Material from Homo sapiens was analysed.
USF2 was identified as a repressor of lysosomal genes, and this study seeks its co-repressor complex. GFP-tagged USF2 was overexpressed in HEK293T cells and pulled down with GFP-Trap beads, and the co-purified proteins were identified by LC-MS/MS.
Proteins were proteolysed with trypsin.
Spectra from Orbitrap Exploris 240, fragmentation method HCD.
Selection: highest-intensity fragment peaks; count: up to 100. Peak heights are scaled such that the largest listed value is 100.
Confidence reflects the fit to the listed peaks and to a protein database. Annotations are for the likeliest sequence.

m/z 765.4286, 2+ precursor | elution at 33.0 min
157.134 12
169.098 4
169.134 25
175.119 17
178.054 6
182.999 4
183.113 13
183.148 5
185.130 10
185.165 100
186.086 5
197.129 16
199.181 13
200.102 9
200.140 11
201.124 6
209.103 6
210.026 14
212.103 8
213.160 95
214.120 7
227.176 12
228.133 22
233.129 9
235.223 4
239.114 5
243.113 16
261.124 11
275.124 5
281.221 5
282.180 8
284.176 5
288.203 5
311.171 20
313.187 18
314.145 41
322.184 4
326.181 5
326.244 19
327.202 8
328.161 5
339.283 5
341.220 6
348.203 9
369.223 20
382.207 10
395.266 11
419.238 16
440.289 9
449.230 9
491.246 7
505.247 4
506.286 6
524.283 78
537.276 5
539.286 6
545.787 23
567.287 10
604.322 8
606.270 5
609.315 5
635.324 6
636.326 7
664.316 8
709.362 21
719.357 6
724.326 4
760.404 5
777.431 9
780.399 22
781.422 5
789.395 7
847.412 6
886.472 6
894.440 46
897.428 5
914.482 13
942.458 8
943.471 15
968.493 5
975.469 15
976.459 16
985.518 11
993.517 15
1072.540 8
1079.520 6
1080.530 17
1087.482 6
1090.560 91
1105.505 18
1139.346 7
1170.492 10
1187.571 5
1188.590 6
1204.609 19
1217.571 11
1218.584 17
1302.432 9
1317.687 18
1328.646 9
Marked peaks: 185.165 [a2+] | 213.160 [b2+] | 1090.560 [y11+] | 524.283 [y5+] | 894.440 [y9+] | 314.145 [y3+] | 169.134 [int(PV-CO)] | 545.787 [y11++] | 228.133 [int(LN)] | 780.399 [y8+] | 709.362 [y7+] | 311.171 [int(NPV)] | 326.244 [b3+] | 1204.609 [y12+] | 1317.687 [y13+] | 419.238 [int(PLHA)] | 197.129 [int(PV)] | 993.517 [y10+] | 199.181 [int(IL-CO)] | 227.176 [int(IL)] | 200.140 [int(LN-CO)] | 567.287 [int(PVNAGQ)] | 382.207 [int(PVNA)] | 440.289 [b4+] | 348.203 [int(PLH)] | 212.103 [int(NP)] | 214.120 [int(VN)] | 209.103 [int(HA)] | 341.220 [int(ILN)] | 1187.571 [y12-NH3+] | 186.086 [int(NA)] | 537.276 [y11-NH3++]
Ranked matches:
1. VILNPVNAGQPLHAS (near certain)
Modified residues: none
Precursor error: +4.2 ppm
Intensity explained: 58%
Protein: Inositol 1,4,5-trisphosphate-gated calcium channel ITPR3 (ITPR3, Q14573)
Residues: 183-197
Taxon: Homo sapiens
Observed mass: 1528.843 Da
Order taken from the database: V1-I2, G9-Q10, P11-L12, H13-S15